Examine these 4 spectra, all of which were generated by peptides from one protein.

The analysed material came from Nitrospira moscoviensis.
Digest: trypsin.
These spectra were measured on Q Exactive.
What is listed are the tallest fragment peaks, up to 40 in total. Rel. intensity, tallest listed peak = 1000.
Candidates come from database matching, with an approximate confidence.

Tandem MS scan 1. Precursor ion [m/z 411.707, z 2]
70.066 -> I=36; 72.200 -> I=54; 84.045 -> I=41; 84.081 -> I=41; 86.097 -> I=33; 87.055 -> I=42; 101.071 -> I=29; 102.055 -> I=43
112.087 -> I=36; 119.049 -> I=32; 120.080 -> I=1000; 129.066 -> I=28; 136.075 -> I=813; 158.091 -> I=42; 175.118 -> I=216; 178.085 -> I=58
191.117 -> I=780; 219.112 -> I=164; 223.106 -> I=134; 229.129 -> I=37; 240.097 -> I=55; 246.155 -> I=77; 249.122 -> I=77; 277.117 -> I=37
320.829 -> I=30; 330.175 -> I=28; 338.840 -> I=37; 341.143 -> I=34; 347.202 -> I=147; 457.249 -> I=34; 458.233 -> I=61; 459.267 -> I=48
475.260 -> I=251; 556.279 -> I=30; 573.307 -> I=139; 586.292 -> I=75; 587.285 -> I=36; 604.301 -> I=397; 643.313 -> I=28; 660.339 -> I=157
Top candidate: AFEQTAR
How sure: high
Identified fragments:
70.066 -> I=36 (?); 72.200 -> I=54 (?); 84.045 -> I=41 (immonium E-H2O); 84.081 -> I=41 (?); 86.097 -> I=33 (?); 87.055 -> I=42 (?); 101.071 -> I=29 (immonium Q); 102.055 -> I=43 (immonium E)
112.087 -> I=36 (immonium R-NH3); 119.049 -> I=32 (?); 120.080 -> I=1000 (immonium F); 129.066 -> I=28 (?); 136.075 -> I=813 (?); 158.091 -> I=42 (y1-NH3); 175.118 -> I=216 (y1); 178.085 -> I=58 (?)
191.117 -> I=780 (a2); 219.112 -> I=164 (b2); 223.106 -> I=134 (?); 229.129 -> I=37 (y2-NH3); 240.097 -> I=55 (?); 246.155 -> I=77 (y2); 249.122 -> I=77 (internal FE-CO); 277.117 -> I=37 (internal FE)
320.829 -> I=30 (?); 330.175 -> I=28 (y3-NH3); 338.840 -> I=37 (?); 341.143 -> I=34 (?); 347.202 -> I=147 (y3); 457.249 -> I=34 (y4-H2O); 458.233 -> I=61 (y4-NH3); 459.267 -> I=48 (?)
475.260 -> I=251 (y4); 556.279 -> I=30 (?); 573.307 -> I=139 (?); 586.292 -> I=75 (y5-H2O); 587.285 -> I=36 (?); 604.301 -> I=397 (y5); 643.313 -> I=28 (?); 660.339 -> I=157 (?)

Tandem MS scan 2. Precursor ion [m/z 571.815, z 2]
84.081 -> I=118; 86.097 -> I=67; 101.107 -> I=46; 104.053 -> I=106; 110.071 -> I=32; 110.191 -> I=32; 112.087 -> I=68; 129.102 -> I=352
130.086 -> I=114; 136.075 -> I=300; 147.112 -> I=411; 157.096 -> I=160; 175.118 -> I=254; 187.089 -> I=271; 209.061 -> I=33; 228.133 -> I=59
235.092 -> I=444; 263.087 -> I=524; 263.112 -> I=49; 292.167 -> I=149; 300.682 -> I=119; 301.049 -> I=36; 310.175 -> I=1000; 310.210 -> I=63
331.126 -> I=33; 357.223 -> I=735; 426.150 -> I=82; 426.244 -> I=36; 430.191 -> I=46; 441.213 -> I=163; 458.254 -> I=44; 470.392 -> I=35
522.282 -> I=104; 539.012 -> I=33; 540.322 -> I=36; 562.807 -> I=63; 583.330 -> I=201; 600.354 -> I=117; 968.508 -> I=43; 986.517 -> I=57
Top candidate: VGASDLPATRR
How sure: high
Identified fragments:
84.081 -> I=118 (?); 86.097 -> I=67 (immonium L/I); 101.107 -> I=46 (?); 104.053 -> I=106 (?); 110.071 -> I=32 (?); 110.191 -> I=32 (?); 112.087 -> I=68 (immonium R-NH3); 129.102 -> I=352 (a2)
130.086 -> I=114 (?); 136.075 -> I=300 (?); 147.112 -> I=411 (?); 157.096 -> I=160 (b2); 175.118 -> I=254 (y1); 187.089 -> I=271 (?); 209.061 -> I=33 (?); 228.133 -> I=59 (b3)
235.092 -> I=444 (?); 263.087 -> I=524 (?); 263.112 -> I=49 (?); 292.167 -> I=149 (y5-NH3++); 300.682 -> I=119 (y5++); 301.049 -> I=36 (?); 310.175 -> I=1000 (?); 310.210 -> I=63 (?)
331.126 -> I=33 (?); 357.223 -> I=735 (y6++); 426.150 -> I=82 (?); 426.244 -> I=36 (internal PATR); 430.191 -> I=46 (b5); 441.213 -> I=163 (?); 458.254 -> I=44 (y8++); 470.392 -> I=35 (?)
522.282 -> I=104 (y10++); 539.012 -> I=33 (?); 540.322 -> I=36 (?); 562.807 -> I=63 (precursor-H2O++); 583.330 -> I=201 (y5-NH3); 600.354 -> I=117 (y5); 968.508 -> I=43 (b10); 986.517 -> I=57 (?)

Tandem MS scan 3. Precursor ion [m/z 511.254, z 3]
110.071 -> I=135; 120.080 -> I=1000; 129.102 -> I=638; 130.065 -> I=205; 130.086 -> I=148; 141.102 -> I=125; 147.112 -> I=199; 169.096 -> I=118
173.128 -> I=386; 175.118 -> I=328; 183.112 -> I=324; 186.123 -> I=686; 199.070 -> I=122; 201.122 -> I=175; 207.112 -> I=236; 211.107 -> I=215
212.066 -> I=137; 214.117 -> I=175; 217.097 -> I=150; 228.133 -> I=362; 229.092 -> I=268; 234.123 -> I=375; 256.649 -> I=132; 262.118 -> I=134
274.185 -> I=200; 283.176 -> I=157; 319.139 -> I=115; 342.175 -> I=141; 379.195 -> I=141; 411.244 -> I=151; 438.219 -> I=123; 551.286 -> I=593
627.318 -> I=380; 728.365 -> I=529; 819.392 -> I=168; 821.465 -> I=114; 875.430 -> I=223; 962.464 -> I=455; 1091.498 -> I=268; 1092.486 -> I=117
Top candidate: LNNVESFTDTHVR
How sure: high
Identified fragments:
110.071 -> I=135 (immonium H); 120.080 -> I=1000 (immonium F); 129.102 -> I=638 (?); 130.065 -> I=205 (?); 130.086 -> I=148 (?); 141.102 -> I=125 (?); 147.112 -> I=199 (?); 169.096 -> I=118 (?)
173.128 -> I=386 (?); 175.118 -> I=328 (y1); 183.112 -> I=324 (?); 186.123 -> I=686 (internal NV-CO); 199.070 -> I=122 (?); 201.122 -> I=175 (?); 207.112 -> I=236 (?); 211.107 -> I=215 (b2-NH3)
212.066 -> I=137 (?); 214.117 -> I=175 (internal NV); 217.097 -> I=150 (?); 228.133 -> I=362 (b2); 229.092 -> I=268 (internal NN); 234.123 -> I=375 (?); 256.649 -> I=132 (y4++); 262.118 -> I=134 (?)
274.185 -> I=200 (y2); 283.176 -> I=157 (?); 319.139 -> I=115 (?); 342.175 -> I=141 (b3); 379.195 -> I=141 (?); 411.244 -> I=151 (y3); 438.219 -> I=123 (y7++); 551.286 -> I=593 (?)
627.318 -> I=380 (y5); 728.365 -> I=529 (y6); 819.392 -> I=168 (?); 821.465 -> I=114 (?); 875.430 -> I=223 (y7); 962.464 -> I=455 (y8); 1091.498 -> I=268 (y9); 1092.486 -> I=117 (?)

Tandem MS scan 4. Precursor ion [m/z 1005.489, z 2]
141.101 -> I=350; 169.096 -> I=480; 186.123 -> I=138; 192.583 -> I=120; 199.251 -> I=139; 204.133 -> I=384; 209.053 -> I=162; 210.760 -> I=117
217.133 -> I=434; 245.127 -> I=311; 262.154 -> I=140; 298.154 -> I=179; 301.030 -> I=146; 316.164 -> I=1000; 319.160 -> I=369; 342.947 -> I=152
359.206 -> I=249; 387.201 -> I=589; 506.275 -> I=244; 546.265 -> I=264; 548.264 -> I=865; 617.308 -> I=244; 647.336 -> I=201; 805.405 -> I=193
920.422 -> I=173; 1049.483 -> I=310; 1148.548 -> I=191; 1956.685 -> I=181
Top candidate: APFAFTINVEDSAVTQDGK
How sure: high
Identified fragments:
141.101 -> I=350 (a2); 169.096 -> I=480 (b2); 186.123 -> I=138 (y2-H2O); 192.583 -> I=120 (?); 199.251 -> I=139 (?); 204.133 -> I=384 (y2); 209.053 -> I=162 (?); 210.760 -> I=117 (?)
217.133 -> I=434 (internal PF-CO); 245.127 -> I=311 (internal PF); 262.154 -> I=140 (?); 298.154 -> I=179 (b3-H2O); 301.030 -> I=146 (?); 316.164 -> I=1000 (b3); 319.160 -> I=369 (y3); 342.947 -> I=152 (?)
359.206 -> I=249 (a4); 387.201 -> I=589 (b4); 506.275 -> I=244 (?); 546.265 -> I=264 (?); 548.264 -> I=865 (y5); 617.308 -> I=244 (b6-H2O); 647.336 -> I=201 (y6); 805.405 -> I=193 (y8)
920.422 -> I=173 (y9); 1049.483 -> I=310 (y10); 1148.548 -> I=191 (y11); 1956.685 -> I=181 (?)

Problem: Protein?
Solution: DUF3386 family protein (NITMOv2_2388, A0A0K2GCX5).

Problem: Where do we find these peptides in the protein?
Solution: AFEQTAR (24-30), APFAFTINVEDSAVTQDGK (143-161), LNNVESFTDTHVR (179-191), VGASDLPATRR (192-202).

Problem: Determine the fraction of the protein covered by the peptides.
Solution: 50 of 224 residues covered (22%).